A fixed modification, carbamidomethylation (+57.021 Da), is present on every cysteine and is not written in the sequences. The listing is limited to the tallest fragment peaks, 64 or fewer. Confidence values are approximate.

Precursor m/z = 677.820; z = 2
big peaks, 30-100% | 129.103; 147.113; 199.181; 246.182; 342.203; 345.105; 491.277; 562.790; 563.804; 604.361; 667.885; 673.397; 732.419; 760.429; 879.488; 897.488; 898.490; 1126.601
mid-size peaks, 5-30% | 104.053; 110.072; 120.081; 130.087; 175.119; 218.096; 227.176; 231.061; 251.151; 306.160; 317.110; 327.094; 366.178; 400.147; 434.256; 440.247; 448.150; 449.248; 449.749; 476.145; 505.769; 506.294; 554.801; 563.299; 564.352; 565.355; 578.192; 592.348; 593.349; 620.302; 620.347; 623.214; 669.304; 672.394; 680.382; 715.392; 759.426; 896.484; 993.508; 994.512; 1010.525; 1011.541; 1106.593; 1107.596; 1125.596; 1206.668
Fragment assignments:
immonium M: 104.05
immonium F: 120.08
y1+: 175.12
b2+: 231.06
y2+: 306.16
a3+: 317.11
b3-H2O+: 327.09
b3+: 345.11
y3+: 434.26
y7++: 440.25
a4+: 448.15
b4+: 476.15
y4+: 491.28
y8++: 505.77
y9++: 562.79
y5+: 604.36
y10++: 620.30
b5+: 623.21
precursor-NH3++: 669.30
y6-NH3+: 715.39
y6+: 732.42
y7+: 879.49
y8-NH3+: 993.51
y8+: 1010.53
Ranking:
* DDNMFQIGKMR - 0.90
Modified residues: none | Chemical formula: C56H91N17O18S2 | Monoisotopic mass: 1353.6169 Da | Matched intensity: 42% | Cleavages seen: 10 of 10 | Measured neutral mass: 1353.625 Da | Residues the ladder does not order: none

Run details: Organism(s): Homo sapiens. Experimental condition: strain: K562; material: cytoplasmic fraction; extract: total protein; method: nanoLC-MS/MS Q Exactive Plus, data-dependent. Protein digestion was performed with trypsin. Precursor fragmentation: HCD.